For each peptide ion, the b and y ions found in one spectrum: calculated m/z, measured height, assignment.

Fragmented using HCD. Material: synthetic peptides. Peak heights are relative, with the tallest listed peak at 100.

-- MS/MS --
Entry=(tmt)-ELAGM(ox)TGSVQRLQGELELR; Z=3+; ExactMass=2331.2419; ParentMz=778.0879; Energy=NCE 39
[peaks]
<175.119, 59> [y1+], <288.203, 100> [y2+], <359.213, 43> [b1+], <417.246, 4> [y3+],
<472.297, 21> [b2+], <530.330, 16> [y4+], <543.334, 14> [b3+], <557.322, 2> [y9++],
<600.355, 13> [b4+], <621.352, 1> [y10++], <659.372, 2> [y5+], <670.886, 3> [y11++],
<688.364, 1> [b11++], <714.402, 2> [y12++], <716.394, 11> [y6+], <742.913, 37> [y13++],
<747.391, 3> [b5+], <793.436, 7> [y14++], <844.452, 7> [y7+], <895.465, 1> [y16++],
<901.967, 3> [b15++], <957.536, 10> [y8+], <992.492, 2> [b8+], <1023.030, 2> [b17++],
<1079.572, 1> [b18++]

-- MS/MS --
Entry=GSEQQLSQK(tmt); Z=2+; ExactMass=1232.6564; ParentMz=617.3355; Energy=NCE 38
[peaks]
<145.061, 4> [b2+], <274.103, 5> [b3+], <376.276, 52> [y1+], <402.162, 9> [b4+],
<504.334, 35> [y2+], <591.366, 100> [y3+], <704.450, 46> [y4+], <832.509, 19> [y5+]

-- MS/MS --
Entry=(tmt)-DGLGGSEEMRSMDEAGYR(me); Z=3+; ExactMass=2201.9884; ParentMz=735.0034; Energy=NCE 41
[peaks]
<189.135, 100> [y1+], <345.197, 38> [b1+], <352.198, 6> [y2+], <402.219, 24> [b2+],
<409.219, 8> [y3+], <480.257, 35> [y4+], <515.303, 16> [b3+], <572.324, 15> [b4+],
<609.299, 64> [y5+], <615.274, 30> [y10++], <629.346, 23> [b5+], <631.306, 10> [b10++],
<679.795, 9> [y11++], <716.378, 21> [b6+], <724.326, 18> [y6+], <797.856, 38> [b13++],
<844.854, 10> [y15++], <845.420, 31> [b7+], <855.367, 10> [y7+], <862.377, 16> [b14++],
<897.895, 5> [b15++], <926.406, 15> [b16++], <929.907, 25> [y17++], <942.399, 33> [y8+],
<974.463, 26> [b8+], <1105.503, 7> [b9+]

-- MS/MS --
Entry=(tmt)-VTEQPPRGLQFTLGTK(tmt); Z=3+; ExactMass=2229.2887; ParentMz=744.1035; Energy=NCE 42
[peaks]
<329.239, 78> [b1+], <376.276, 67> [y1+], <430.286, 37> [b2+], <477.323, 23> [y2+],
<519.301, 8> [b7++], <534.345, 73> [y3+], <547.811, 4> [b8++], <559.329, 82> [b3+],
<604.353, 6> [b9++], <647.429, 32> [y4+], <668.383, 9> [b10++], <687.387, 100> [b4+],
<723.935, 2> [y11++], <741.917, 5> [b11++], <748.477, 22> [y5+], <772.462, 16> [y12++],
<784.440, 7> [b5+], <792.441, 6> [b12++], <836.491, 8> [y13++], <848.983, 3> [b13++],
<877.494, 3> [b14++], <881.493, 3> [b6+], <895.545, 11> [y6+], <951.536, 10> [y15++],
<1023.604, 7> [y7+], <1037.594, 19> [b7+], <1136.688, 3> [y8+], <1193.709, 6> [y9+]

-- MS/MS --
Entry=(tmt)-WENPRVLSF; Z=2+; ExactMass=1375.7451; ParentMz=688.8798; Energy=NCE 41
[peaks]
<166.086, 16> [y1+], <253.118, 16> [y2+], <416.250, 25> [b1+], <456.748, 36> [b5++],
<506.282, 5> [b6++], <545.292, 53> [b2+], <562.824, 5> [b7++], <606.340, 8> [b8++],
<621.372, 4> [y5+], <659.335, 100> [b3+], <718.425, 36> [y6+], <756.388, 10> [b4+],
<832.468, 29> [y7+], <961.510, 20> [y8+]